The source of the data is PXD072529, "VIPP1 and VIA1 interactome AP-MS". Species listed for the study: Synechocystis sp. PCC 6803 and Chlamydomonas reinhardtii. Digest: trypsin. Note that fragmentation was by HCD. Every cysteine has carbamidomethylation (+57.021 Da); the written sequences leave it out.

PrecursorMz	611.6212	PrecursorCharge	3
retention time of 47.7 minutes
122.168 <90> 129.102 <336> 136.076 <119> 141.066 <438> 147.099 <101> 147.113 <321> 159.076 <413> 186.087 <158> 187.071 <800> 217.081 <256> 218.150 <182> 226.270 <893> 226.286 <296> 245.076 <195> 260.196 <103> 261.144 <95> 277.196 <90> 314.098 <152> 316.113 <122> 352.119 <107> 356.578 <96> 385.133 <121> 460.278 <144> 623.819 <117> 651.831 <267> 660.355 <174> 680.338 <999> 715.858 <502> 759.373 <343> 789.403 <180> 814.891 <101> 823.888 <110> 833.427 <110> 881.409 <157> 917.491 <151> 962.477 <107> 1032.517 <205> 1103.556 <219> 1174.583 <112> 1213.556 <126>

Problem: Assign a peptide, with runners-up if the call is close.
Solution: ADESAGGAAADKEAEELAK
Est. probability: 99%
Lower-ranked matches: none in contention

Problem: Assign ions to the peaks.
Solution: y1-H2O at 129.102, y1 at 147.113, a2 at 159.076, AGG internal at 186.087, b2 at 187.071, ES internal at 217.081, y2 at 218.150, DE internal at 245.076, b3 at 316.113, b4-H2O at 385.133, y4 at 460.278, y13^2 at 651.831, y6 at 660.355, y14^2 at 680.338, y15^2 at 715.858, y16^2 at 759.373, y7 at 789.403, y17-H2O^2 at 814.891, y17^2 at 823.888, y18^2 at 881.409, y8 at 917.491, y9 at 1032.517, y10 at 1103.556, y11 at 1174.583

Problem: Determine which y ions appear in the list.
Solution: y1, y2, y4, y6, y7, y8, y9, y10, y11, y13, y14, y15, y16, y17 and y18.

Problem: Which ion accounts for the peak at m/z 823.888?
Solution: The signal at m/z 823.888 corresponds to y17^2, namely the last 17 residues (ESAGGAAADKEAEELAK), charge 2+.